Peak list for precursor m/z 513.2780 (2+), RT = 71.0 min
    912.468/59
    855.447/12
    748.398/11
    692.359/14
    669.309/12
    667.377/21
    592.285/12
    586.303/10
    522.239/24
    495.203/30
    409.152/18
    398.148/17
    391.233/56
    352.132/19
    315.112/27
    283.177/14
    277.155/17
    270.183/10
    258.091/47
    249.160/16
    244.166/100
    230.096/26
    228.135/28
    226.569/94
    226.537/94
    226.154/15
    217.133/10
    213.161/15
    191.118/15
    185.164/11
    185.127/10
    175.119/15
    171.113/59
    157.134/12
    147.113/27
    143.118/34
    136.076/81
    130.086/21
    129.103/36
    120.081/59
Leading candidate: LGGMYIFPK, 0.99
Mods: none
Calculated monoisotopic mass: 1024.5416 Da
Explained intensity: 58%
Source protein: Peptide ABC transporter substrate-binding protein (CBS1_06675, A0ABX5QSF3)
Precursor neutral mass: 1024.541 Da
Residues whose order the peaks leave open: none
Fragment matches: 120.08: Imm-F | 129.10: y1-H2O | 130.09: y1-NH3 | 136.08: Imm-Y | 143.12: a2 | 147.11: y1 | 171.11: b2 | 226.15: y2-H2O | 228.14: b3 | 244.17: y2 | 249.16: internal YI-CO | 277.16: internal YI | 352.13: internal GMY | 391.23: y3 | 409.15: internal GGMY | 522.24: b5 | 667.38: y5 | 855.45: y7 | 912.47: y8

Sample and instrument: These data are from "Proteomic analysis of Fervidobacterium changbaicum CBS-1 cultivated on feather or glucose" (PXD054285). Material from Fervidobacterium changbaicum was analysed. The sample: strain: CBS-1; genome: CP026721. Enzymatic digestion was performed using trypsin. The measurements were made on Orbitrap Exploris 480.